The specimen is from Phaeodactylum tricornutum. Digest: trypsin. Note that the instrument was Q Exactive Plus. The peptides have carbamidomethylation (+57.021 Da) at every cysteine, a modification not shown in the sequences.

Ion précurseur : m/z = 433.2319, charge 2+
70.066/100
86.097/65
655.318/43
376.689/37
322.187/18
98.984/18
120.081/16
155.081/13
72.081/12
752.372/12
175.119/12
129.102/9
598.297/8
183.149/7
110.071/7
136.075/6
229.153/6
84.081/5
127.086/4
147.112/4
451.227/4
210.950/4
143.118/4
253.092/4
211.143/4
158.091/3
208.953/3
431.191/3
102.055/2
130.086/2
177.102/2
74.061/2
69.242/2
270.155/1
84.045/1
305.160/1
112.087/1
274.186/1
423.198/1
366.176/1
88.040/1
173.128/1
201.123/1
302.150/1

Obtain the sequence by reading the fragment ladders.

For precursor m/z 433.2319 and charge 2+: neutral mass 864.449 Da.

Start at 19.018 (water plus a proton) and follow the y series from the C-terminus:
y1 175.119: +156.101 = R
y2 322.187: +147.068 = F
y3 451.227: +129.040 = E
y4 598.297: +147.070 = F
y5 655.318: +57.021 = G
y6 752.372: +97.054 = P
From the last y ion to the intact peptide (MH+): 113.08 = L/I

Spectrum assigned to LPGFEFR (calc. 864.449 Da). The steps do not tell L from I, so the letters chosen there are not shown by the ladders.

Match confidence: 99%
Peak annotations: 70.066 [imm. P] | 84.045 [imm. E-H2O] | 86.097 [imm. L/I] | 102.055 [imm. E] | 112.087 [imm. R-NH3] | 120.081 [imm. F] | 127.086 [internal PG-CO] | 155.081 [internal PG] | 158.091 [y1-NH3] | 175.119 [y1] | 183.149 [a2] | 211.143 [b2] | 302.150 [internal PGF] | 305.160 [y2-NH3] | 322.187 [y2] | 376.689 [y6^2] | 431.191 [internal PGFE] | 451.227 [y3] | 598.297 [y4] | 655.318 [y5] | 752.372 [y6]